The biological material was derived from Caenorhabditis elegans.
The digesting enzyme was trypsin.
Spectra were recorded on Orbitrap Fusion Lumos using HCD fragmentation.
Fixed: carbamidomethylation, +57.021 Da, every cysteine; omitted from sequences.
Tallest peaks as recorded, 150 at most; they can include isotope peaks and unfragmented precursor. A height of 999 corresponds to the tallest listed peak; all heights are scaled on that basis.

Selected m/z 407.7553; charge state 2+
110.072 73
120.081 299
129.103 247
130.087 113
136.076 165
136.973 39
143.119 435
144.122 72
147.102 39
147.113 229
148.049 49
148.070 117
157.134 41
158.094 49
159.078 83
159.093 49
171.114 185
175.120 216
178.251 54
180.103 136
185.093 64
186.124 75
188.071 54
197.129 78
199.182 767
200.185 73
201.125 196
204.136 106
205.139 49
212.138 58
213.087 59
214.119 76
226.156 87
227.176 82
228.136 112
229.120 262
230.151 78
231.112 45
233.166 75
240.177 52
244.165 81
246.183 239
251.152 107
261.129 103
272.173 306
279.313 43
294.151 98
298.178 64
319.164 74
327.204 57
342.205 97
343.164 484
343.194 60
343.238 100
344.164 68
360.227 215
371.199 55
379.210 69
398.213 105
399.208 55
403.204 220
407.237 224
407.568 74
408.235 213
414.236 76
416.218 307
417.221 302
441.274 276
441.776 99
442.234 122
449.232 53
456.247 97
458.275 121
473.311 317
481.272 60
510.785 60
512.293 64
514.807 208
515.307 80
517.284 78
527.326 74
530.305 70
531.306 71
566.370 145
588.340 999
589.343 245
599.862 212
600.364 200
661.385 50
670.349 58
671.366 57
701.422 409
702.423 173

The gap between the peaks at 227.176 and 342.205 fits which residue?
The step is 115.029; aspartate (D) has residue mass 115.027 and matches it.

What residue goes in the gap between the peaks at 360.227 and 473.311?
The gap equals 113.084 and corresponds to leucine or isoleucine (L/I), which has a residue mass of 113.084.

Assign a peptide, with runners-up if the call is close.
LLDLNVK (firm, 99%)

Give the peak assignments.
m/z 129.103: y1-H2O
m/z 130.087: y1-NH3
m/z 147.113: y1
m/z 199.182: a2
m/z 200.185: a2 isotope
m/z 227.176: b2
m/z 246.183: y2
m/z 327.204: internal LNV
m/z 342.205: b3
m/z 343.164: internal DLN
m/z 344.164: internal DLN isotope
m/z 360.227: y3
m/z 442.234: internal DLNV
m/z 456.247: internal LDLN
m/z 473.311: y4
m/z 588.340: y5
m/z 589.343: y5 isotope
m/z 701.422: y6
m/z 702.423: y6 isotope

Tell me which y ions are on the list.
y1, y2, y3, y4, y5 and y6.

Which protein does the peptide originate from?
DeHydrogenases, Short chain (dhs-13, O16619), residues 116 to 122.

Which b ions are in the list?
b2 and b3.

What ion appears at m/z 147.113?
The peak at m/z 147.113 comes from y1, that is, the last residue (K), charge 1+.